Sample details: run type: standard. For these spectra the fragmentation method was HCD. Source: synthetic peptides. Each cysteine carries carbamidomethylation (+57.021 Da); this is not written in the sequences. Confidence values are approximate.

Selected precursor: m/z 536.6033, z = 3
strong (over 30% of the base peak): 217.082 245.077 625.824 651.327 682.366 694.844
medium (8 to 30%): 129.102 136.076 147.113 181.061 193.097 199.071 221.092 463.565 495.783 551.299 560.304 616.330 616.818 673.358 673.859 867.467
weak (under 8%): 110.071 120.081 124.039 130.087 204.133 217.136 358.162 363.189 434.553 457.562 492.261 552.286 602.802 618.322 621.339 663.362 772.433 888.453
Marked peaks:
y1 +K 147.113
y3 +SE 363.189
y8++ 495.783
y9++ +E 560.304
y10++ +M 625.824
y11++ +L 682.366
b2 +DE 245.077
b3 +L 358.162
y1-H2O 129.102
y1-NH3 130.087
y9-H2O++ 551.299
y10-H2O++ 616.818
y11-H2O++ 673.358
y11-NH3++ 673.859
a2 217.082
Assignment: DELMEERLTKSEK (confidence 99%)
PTMs: none
Calculated mass: 1606.7872 Da
Measured neutral mass: 1606.788 Da